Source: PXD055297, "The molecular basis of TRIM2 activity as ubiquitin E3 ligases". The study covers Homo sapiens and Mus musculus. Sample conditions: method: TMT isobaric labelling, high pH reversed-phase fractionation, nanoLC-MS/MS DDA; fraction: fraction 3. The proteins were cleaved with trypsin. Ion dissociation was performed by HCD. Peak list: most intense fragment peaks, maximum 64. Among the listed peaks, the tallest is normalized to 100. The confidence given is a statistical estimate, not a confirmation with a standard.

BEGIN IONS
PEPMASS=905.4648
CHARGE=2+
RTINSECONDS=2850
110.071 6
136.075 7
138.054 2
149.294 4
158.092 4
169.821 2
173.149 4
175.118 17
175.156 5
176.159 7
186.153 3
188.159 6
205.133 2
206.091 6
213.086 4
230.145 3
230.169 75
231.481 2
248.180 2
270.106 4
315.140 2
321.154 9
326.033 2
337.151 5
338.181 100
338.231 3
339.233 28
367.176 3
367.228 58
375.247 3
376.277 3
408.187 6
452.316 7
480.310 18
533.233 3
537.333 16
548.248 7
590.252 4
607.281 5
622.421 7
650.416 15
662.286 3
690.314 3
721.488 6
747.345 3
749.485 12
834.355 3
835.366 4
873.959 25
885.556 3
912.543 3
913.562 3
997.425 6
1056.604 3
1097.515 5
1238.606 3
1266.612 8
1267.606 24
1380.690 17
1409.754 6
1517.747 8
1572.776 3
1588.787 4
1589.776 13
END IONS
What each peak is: {"175.118": "y1", "338.181": "y2", "607.281": "y5", "367.228": "b1", "480.310": "b2", "537.333": "b3", "650.416": "b4", "749.485": "b5", "912.543": "b6", "1056.604": "b8", "158.092": "y1-NH3", "321.154": "y2-NH3", "533.233": "y4-NH3", "590.252": "y5-NH3", "690.314": "y6-CH4SO", "1266.612": "y12-CH4SO", "339.233": "a1", "452.316": "a2", "622.421": "a4", "721.488": "a5", "213.086": "int PD", "270.106": "int GPD", "110.071": "imm(H)", "136.075": "imm(Y)", "230.169": "intact tag"}
First choice: [TMT6plex]-HIGLVYSGM[Oxidation]GPDYR
Certainty: very strong, 99%
Modifications: a TMT 6/10/11-plex tag on the N-terminus and oxidation on M9 | Theoretical neutral mass: 1808.9082 Da | Bond coverage: 10 of 13 | Measured neutral mass: 1808.915 Da | Residues whose order the peaks leave open: S7-G8, G10-D12